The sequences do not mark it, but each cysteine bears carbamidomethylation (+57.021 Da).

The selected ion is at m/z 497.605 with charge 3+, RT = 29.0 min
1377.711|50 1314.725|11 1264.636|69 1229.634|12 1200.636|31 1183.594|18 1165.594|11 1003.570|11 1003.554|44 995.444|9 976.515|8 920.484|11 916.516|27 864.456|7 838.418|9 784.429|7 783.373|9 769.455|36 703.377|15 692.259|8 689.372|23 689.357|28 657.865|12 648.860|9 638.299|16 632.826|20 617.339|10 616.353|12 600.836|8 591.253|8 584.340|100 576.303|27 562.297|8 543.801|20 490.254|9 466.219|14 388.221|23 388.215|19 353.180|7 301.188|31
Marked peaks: y3 = 301.188 | y4 = 388.221 | y6 = 584.340 | y12++ = 632.826 | y13++ = 689.357 | y8 = 769.455 | y9 = 916.516 | y10 = 1003.554 | y12-CH4SO = 1200.636 | y12 = 1264.636 | y13 = 1377.711
Best candidate: ILNM(ox)SFGKPVSPGK
Confidence: firm
Competing matches: none close
Modifications: oxidation on M4
Calculated mass: 1489.7963 Da
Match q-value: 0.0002
Order taken from the database: N3-M4, G7-K8, P9-V10, P12-K14

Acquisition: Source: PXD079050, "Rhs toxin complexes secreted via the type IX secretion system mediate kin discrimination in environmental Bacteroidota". Species sampled: Chryseobacterium nematophagum. Conditions of this sample: material: culture supernatant (secreted proteins); time: overnight culture; extract: TCA precipitation. The enzyme used for digestion was trypsin. Note that the instrument was timsTOF HT.